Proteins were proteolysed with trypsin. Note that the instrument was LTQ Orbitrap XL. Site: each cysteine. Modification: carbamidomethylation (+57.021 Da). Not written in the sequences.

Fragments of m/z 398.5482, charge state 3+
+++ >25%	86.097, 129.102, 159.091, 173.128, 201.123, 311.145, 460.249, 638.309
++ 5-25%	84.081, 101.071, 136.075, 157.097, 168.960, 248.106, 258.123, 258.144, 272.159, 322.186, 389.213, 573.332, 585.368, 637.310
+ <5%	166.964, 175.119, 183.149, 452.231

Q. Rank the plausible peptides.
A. TVAWYLANQK [confident, 99%]

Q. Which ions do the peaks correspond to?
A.
K-NH3 immonium	84.08
L/I immonium	86.10
Q immonium	101.07
y1-H2O+	129.10
Y immonium	136.08
W immonium	159.09
a2+	173.13
b2+	201.12
internal AW	258.12
y2-NH3+	258.14
b3+	272.16
y3+	389.21
y4+	460.25
y5+	573.33

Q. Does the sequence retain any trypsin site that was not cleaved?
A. None.